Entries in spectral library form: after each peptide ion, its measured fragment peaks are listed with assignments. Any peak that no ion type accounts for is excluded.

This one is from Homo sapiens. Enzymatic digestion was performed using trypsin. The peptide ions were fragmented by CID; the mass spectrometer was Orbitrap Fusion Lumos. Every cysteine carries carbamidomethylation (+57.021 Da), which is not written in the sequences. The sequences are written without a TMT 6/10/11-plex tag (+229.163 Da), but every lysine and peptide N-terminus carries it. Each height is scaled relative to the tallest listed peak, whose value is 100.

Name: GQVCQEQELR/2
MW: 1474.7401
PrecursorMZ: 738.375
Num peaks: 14
287.185 7 b1+
417.256 4 y3+
418.140 2 int. CQE
514.328 31 b3+
527.314 5 y4-H2O+
674.355 60 b4+
785.412 3 b5-NH3+
802.381 30 b5+
931.461 64 b6+
1059.508 27 b7+
1061.516 24 y8+
1188.553 100 b8+
1189.574 14 y9+
1301.648 28 b9+
Certainty: almost certain